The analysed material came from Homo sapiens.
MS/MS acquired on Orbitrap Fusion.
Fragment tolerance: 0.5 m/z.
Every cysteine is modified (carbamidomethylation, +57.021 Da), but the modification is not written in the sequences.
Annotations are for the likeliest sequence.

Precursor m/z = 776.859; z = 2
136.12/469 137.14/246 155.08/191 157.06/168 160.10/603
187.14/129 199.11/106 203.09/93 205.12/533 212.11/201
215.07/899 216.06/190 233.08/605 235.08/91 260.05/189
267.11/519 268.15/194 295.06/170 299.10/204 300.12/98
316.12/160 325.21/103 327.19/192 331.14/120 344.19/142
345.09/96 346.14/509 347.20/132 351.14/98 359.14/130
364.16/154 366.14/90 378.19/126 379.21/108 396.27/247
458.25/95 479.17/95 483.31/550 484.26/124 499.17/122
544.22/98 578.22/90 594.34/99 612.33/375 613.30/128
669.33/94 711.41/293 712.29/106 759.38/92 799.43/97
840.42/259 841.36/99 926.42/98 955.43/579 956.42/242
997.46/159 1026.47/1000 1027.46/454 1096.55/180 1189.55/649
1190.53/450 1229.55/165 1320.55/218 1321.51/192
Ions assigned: y(1) at 155.08, y(2) at 268.15, y(3) at 396.27, y(4) at 483.31, y(5) at 612.33, y(6) at 711.41, y(7) at 840.42, y(8) at 955.43, y(9) at 1026.47, y(10) at 1189.55, y(11) at 1320.55, b(2) at 233.08, b(3) at 364.16, y(3)-H2O at 378.19, y(5)-H2O at 594.34, b(2)-H2O at 215.07, b(3)-H2O at 346.14, a(2) at 205.12, a(4) at 499.17, Imm-Y at 136.12, y(4) 13C at 484.26, y(5) 13C at 613.30, y(6) 13C at 712.29, y(7) 13C at 841.36, y(8) 13C at 956.42, y(9) 13C at 1027.46, y(10) 13C at 1190.53, y(11) 13C at 1321.51
Proposed sequence: MTMYADEVESQLK(+8) [very strong, 99%]
Mods: a heavy SILAC label on K13; Theoretical neutral mass: 1551.7040 Da; From protein: Nuclear cap-binding protein subunit 3 (NCBP3, Q53F19); Neutral mass: 1551.703 Da